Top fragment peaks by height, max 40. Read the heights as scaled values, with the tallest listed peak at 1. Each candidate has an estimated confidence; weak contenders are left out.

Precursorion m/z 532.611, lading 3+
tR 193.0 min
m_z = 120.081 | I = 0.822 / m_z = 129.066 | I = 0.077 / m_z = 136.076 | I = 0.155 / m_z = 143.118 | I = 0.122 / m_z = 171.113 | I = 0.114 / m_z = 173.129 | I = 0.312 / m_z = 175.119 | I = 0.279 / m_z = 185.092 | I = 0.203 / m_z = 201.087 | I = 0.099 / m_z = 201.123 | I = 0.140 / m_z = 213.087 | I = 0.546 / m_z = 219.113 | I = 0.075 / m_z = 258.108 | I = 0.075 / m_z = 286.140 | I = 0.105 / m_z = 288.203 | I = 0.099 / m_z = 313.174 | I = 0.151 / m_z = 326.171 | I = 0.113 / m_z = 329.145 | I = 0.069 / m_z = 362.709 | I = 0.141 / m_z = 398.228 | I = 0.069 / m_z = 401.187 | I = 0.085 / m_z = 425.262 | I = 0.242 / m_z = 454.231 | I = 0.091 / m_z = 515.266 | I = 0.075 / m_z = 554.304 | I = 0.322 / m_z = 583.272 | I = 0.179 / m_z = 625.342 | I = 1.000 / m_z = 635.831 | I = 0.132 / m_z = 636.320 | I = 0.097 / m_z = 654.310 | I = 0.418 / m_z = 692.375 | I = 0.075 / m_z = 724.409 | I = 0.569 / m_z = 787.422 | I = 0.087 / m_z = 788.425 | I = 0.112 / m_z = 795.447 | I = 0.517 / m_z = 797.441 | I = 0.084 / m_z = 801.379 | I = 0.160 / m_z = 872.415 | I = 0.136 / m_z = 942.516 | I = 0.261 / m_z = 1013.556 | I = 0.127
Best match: PDLGAEAFAVAEHLR (confidence 99%)
Formula: C71H110N20O22 | Calculated monoisotopic mass: 1594.8104 Da | Bond coverage: 12 of 14 | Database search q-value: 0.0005 | Measured neutral mass: 1594.811 Da | Termini: one end was not made by the enzyme
Marked peaks:
  120.08 imm F
  129.07 GA internal
  143.12 LG-CO internal
  171.11 LG internal
  175.12 y1
  185.09 a2
  201.09 AE internal
  213.09 b2
  219.11 AF internal
  258.11 GAE internal
  286.14 DLG internal
  288.20 y2
  313.17 y5++
  326.17 b3
  329.15 GAEA internal
  362.71 y6++
  398.23 y7++
  425.26 y3
  454.23 b5
  554.30 y4
  583.27 b6
  625.34 y5
  635.83 y12++
  654.31 b7
  692.38 y13++
  724.41 y6
  795.45 y7
  801.38 b8
  872.42 b9
  942.52 y8
  1013.56 y9

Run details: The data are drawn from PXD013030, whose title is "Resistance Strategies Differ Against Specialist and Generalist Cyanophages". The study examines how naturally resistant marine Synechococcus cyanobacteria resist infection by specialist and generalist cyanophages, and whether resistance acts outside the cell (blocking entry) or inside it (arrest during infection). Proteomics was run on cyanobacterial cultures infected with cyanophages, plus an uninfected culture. Sample conditions: organism: Synechococcus; treatment: cyanophage infection. Protease for the digest: trypsin. MS2 spectra: HCD, acquired on Q Exactive.